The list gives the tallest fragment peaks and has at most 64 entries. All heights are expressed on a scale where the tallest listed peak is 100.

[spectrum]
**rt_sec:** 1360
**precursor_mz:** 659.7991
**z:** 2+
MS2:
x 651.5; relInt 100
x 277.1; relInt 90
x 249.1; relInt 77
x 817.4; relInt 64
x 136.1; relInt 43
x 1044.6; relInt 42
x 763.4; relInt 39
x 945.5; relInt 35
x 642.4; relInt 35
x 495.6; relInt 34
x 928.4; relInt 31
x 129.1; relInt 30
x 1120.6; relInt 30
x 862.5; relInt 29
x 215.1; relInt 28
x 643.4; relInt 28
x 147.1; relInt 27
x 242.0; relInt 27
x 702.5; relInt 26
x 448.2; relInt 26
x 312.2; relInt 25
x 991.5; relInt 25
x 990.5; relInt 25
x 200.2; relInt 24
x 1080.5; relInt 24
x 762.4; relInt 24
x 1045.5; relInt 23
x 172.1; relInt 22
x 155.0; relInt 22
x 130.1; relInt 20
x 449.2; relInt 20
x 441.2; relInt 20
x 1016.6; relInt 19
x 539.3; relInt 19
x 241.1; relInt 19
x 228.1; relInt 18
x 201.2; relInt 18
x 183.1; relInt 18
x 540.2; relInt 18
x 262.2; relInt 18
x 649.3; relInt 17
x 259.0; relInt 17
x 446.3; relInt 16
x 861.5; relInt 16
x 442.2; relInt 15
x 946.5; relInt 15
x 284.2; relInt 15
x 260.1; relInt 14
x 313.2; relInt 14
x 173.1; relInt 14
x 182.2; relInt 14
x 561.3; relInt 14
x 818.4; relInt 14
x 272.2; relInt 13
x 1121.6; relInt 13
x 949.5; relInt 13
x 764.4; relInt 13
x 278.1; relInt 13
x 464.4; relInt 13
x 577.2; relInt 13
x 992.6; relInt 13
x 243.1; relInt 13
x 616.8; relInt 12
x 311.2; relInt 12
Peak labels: {"y(1) +K": 147.1, "y(2) +D": 262.2, "y(3) +W": 448.2, "y(4) +E": 577.2, "y(6) +NA": 762.4, "y(7) +V": 861.5, "y(8) +E": 990.5, "y(8)++": 495.6, "b(2) +QA": 200.2, "y(1)-H2O": 129.1, "b(2)-H2O": 182.2, "b(2)-NH3": 183.1, "b(3)-H2O": 311.2, "b(3)-NH3": 312.2, "b(4)-NH3": 441.2, "b(5)-H2O": 539.3, "a(2)": 172.1}
Possible identities:
#1 QAEEVNAEWDK	99%
Molecular formula: C56H83N15O22; Calculated mass: 1317.5837 Da; Precursor error: -0.0 ppm; Share of listed intensity explained: 23%; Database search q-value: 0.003; Protein's organism: Mus musculus; Residues whose order the peaks leave open: Q1-A2, N6-A7

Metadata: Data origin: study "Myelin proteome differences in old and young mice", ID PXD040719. The specimen is from Mus musculus. Sample conditions: strain: C57BL/6J; material: sciatic nerve myelin fraction (pooled nerves); extract: myelin isolated by sucrose gradient ultracentrifugation. The proteins were cleaved with trypsin. Note that the data were acquired on Orbitrap Fusion Lumos with HCD fragmentation. The fragment scans are low resolution (about ±0.5 m/z).